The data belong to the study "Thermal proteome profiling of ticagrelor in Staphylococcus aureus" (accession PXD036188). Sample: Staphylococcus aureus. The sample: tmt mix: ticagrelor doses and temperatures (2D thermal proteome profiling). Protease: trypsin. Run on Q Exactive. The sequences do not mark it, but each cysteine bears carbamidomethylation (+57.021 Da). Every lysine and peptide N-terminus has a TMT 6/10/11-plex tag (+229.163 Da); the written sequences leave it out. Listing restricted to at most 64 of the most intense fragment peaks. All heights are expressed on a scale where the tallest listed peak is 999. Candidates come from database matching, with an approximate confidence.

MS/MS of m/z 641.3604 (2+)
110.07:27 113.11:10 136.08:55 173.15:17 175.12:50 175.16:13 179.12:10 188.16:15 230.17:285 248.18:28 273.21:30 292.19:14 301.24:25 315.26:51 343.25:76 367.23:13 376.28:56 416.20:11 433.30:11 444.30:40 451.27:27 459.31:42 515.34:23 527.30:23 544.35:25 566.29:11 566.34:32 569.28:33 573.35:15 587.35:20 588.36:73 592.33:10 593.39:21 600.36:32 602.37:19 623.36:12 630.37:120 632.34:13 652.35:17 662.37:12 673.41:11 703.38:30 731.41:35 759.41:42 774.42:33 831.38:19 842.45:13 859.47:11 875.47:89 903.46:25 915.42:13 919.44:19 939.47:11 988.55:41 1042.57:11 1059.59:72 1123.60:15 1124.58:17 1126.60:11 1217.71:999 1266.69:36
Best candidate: LTADEM(ox)K [almost certain]
Mods: oxidation on M6; Chemical formula: C49[13C]8H98N10[15N]2O18S; Calculated mass: 1280.7052 Da; Mass error: +0.8 ppm; Intensity explained: 36%; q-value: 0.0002
What each peak is: 376.28 -> y1, 652.35 -> y3, 939.47 -> y6, 343.25 -> b1, 444.30 -> b2, 515.34 -> b3, 630.37 -> b4, 759.41 -> b5, 459.31 -> y2-64, 588.36 -> y3-64, 703.38 -> y4-64, 774.42 -> y5-64, 875.47 -> y6-64, 842.45 -> b6-64, 315.26 -> a1, 602.37 -> a4, 731.41 -> a5, 230.17 -> tag ion